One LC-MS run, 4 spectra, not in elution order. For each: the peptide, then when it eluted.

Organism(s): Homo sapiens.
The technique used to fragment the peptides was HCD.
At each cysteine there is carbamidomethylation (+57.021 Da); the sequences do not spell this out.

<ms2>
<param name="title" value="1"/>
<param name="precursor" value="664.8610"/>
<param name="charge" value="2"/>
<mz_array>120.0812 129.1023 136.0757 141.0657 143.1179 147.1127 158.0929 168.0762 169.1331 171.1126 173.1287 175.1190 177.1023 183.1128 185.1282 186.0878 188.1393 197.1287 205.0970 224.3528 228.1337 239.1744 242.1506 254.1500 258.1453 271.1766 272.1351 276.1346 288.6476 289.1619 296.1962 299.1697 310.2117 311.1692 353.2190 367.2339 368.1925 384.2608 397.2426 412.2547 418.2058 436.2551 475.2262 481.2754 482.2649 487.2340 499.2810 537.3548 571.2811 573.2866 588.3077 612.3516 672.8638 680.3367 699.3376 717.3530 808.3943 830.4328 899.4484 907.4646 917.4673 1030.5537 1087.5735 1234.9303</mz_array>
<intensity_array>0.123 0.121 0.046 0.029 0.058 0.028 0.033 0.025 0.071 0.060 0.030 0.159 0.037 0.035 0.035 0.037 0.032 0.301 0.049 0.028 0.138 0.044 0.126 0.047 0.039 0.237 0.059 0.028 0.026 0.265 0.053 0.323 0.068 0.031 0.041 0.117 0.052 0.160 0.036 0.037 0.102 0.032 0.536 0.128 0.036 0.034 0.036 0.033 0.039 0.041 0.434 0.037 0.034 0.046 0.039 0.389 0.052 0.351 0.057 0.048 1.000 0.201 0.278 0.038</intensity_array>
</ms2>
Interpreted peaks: 143.1179 -> int. LG-CO; 158.0929 -> y1-NH3; 171.1126 -> int. LG; 175.1190 -> y1; 185.1282 -> int. AL; 242.1506 -> b3; 258.1453 -> int. GLS; 271.1766 -> a4; 272.1351 -> y2-NH3; 289.1619 -> y2; 299.1697 -> b4; 384.2608 -> a5; 412.2547 -> b5; 418.2058 -> y3; 475.2262 -> y4; 481.2754 -> b6-H2O; 571.2811 -> y5-NH3; 588.3077 -> y5; 699.3376 -> y6-H2O; 717.3530 -> y6; 830.4328 -> y7; 917.4673 -> y8; 1030.5537 -> y9; 1087.5735 -> y10
ID: GALGLSLEIGENR
Match probability: 0.99
Retention time: 44.9 min

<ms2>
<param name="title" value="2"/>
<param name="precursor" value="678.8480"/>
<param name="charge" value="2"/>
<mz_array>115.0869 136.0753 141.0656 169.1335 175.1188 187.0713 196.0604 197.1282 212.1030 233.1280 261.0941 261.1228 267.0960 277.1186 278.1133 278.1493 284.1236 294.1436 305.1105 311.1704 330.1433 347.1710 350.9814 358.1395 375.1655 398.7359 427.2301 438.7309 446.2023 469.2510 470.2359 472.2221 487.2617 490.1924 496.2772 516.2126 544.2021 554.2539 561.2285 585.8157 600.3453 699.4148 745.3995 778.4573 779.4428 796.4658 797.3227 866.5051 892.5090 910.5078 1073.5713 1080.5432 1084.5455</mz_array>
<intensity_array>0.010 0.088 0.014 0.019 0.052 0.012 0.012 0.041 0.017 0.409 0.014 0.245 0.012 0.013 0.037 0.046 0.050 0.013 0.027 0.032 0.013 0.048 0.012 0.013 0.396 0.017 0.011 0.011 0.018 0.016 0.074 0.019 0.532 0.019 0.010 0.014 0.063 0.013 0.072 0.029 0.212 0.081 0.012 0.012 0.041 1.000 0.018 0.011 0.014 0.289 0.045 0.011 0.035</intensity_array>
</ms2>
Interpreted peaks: 136.0753 -> immonium Y; 169.1335 -> int. PV-CO; 175.1188 -> y1; 187.0713 -> b2; 197.1282 -> int. PV; 212.1030 -> int. NP; 233.1280 -> int. PY-CO; 261.1228 -> int. PY; 278.1133 -> int. YN; 284.1236 -> b3; 311.1704 -> int. NPV; 375.1655 -> int. PYN; 398.7359 -> y7++; 469.2510 -> y4-H2O; 470.2359 -> y4-NH3; 487.2617 -> y4; 490.1924 -> int. DPYN; 544.2021 -> b5-NH3; 561.2285 -> b5; 585.8157 -> y10++; 600.3453 -> y5; 699.4148 -> y6; 778.4573 -> y7-H2O; 779.4428 -> y7-NH3; 796.4658 -> y7; 910.5078 -> y8; 1073.5713 -> y9
ID: ADPYNPVLPTNR
Match probability: 0.99
Retention time: 35.1 min

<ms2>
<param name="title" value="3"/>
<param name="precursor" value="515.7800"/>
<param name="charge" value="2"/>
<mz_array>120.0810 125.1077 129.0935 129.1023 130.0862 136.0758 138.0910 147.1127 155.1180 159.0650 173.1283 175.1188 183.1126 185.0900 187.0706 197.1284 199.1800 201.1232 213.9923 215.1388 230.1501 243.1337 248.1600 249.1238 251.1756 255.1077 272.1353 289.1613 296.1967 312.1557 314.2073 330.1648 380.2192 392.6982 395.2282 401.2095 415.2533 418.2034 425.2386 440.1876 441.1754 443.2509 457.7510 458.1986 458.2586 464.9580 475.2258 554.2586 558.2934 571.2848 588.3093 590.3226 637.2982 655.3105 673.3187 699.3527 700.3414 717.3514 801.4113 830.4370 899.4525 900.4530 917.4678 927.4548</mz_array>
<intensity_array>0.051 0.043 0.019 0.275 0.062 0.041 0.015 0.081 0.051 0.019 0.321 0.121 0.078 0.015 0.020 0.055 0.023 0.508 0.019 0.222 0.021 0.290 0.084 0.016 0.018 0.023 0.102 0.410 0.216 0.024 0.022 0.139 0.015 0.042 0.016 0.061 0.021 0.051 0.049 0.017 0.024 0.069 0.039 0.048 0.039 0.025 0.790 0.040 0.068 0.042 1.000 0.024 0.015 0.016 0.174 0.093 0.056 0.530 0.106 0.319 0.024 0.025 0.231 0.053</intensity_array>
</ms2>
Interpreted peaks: 173.1283 -> a2; 175.1188 -> y1; 183.1126 -> b2-H2O; 187.0706 -> int. GE; 201.1232 -> b2; 215.1388 -> int. LE-CO; 243.1337 -> int. LE; 272.1353 -> y2-NH3; 289.1613 -> y2; 296.1967 -> b3-H2O; 312.1557 -> int. SLE-H2O; 314.2073 -> b3; 330.1648 -> int. SLE; 415.2533 -> a4; 418.2034 -> y3; 425.2386 -> b4-H2O; 443.2509 -> b4; 458.1986 -> y4-NH3; 475.2258 -> y4; 571.2848 -> y5-NH3; 588.3093 -> y5; 717.3514 -> y6; 830.4370 -> y7; 899.4525 -> y8-H2O; 900.4530 -> y8-H2O M+1; 917.4678 -> y8
ID: LSLEIGENR
Match probability: 0.99
Retention time: 37.3 min

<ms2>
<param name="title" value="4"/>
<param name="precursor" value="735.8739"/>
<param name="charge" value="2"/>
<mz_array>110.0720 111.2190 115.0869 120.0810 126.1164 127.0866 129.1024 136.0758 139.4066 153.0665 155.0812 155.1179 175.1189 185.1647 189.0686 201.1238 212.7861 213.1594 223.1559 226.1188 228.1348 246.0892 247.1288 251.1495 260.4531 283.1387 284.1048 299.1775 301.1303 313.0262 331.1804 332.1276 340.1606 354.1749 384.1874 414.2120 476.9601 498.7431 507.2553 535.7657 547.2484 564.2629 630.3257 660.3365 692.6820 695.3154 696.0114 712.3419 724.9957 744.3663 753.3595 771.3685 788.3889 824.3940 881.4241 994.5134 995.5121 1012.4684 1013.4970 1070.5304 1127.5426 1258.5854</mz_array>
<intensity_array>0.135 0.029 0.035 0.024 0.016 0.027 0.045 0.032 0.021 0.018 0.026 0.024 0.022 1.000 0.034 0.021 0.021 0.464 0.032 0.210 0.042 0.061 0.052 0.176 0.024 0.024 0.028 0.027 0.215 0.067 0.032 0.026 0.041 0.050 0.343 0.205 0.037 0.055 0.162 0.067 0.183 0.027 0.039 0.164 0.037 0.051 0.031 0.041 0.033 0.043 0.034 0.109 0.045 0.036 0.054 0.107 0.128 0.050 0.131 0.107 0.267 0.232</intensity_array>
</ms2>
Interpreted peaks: 110.0720 -> immonium H; 127.0866 -> int. GP-CO; 136.0758 -> immonium Y; 155.0812 -> int. GP; 185.1647 -> a2; 189.0686 -> int. MG; 213.1594 -> b2; 223.1559 -> int. HL-CO; 226.1188 -> int. PQ; 246.0892 -> int. MGG; 247.1288 -> y2; 251.1495 -> int. HL; 283.1387 -> int. GPQ; 301.1303 -> int. YH; 340.1606 -> int. GGPQ; 354.1749 -> int. PQQ; 384.1874 -> y3; 414.2120 -> int. LYH; 498.7431 -> y8-NH3++; 507.2553 -> y8++; 535.7657 -> y9++; 547.2484 -> y4; 630.3257 -> int. PQQLY; 660.3365 -> y5; 771.3685 -> y6-NH3; 788.3889 -> y6; 1013.4970 -> y8; 1070.5304 -> y9; 1127.5426 -> y10; 1258.5854 -> y11
ID: LVMGGPQQLYHLD
Match probability: 0.99
Retention time: 44.0 min